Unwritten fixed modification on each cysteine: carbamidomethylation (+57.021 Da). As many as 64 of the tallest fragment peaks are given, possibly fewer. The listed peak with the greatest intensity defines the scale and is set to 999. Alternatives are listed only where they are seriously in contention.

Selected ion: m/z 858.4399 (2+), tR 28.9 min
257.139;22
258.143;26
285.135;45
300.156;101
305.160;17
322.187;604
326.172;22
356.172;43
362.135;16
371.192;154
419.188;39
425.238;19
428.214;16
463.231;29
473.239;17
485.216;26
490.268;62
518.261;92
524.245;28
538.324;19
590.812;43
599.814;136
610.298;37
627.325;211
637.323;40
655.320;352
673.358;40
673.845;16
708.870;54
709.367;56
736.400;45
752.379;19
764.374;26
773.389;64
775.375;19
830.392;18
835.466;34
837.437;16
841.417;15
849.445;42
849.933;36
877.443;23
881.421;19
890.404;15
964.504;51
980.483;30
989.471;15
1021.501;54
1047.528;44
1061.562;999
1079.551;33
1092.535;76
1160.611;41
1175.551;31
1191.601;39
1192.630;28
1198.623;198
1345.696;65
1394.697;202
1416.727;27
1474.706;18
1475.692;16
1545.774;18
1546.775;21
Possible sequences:
  AVEAFHPEVVISDFR: secure
Chemical formula: C79H118N20O23 | Calculated mass: 1714.8679 Da | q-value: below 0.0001 | From protein: histidine kinase (hsfB, Q1D1F8) | Residues: 56-70 | Species: Myxococcus xanthus | Order not shown by the fragments: A1-V2, S12-D13, F14-R15
What each peak is:
1061.562 y9
322.187 y2
655.320 b6
627.325 a6
1394.697 b13
1198.623 y10
371.192 b4
599.814 y10++
300.156 b3
518.261 b5
1345.696 y11
773.389 y13++
490.268 a5
709.367 y12++ isotope
708.870 y12++
964.504 y8
285.135 FH internal
736.400 y6
590.812 y10-H2O++
356.172 AFH internal
849.445 p-H2O++
637.323 y5
849.933 p-NH3++
835.466 y7
1079.551 b10
980.483 b9
463.231 HPEV internal
524.245 y4
1192.630 b11
1416.727 y12
485.216 EAFH internal
257.139 FH-CO internal
326.172 PEV internal
1546.775 y13 isotope
538.324 PEVVI internal
752.379 b7
881.421 b8
425.238 PEVV internal
1545.774 y13
305.160 y2-NH3

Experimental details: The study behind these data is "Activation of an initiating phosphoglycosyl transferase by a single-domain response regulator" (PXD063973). The biological material was derived from Myxococcus xanthus DK 1622. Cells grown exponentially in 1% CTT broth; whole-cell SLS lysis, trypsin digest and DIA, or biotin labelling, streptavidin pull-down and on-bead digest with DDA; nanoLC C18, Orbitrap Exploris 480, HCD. Conditions of this sample: strain: DK1622 background; material: cells. The digesting enzyme was trypsin. Measured on Orbitrap Exploris 480 (HCD).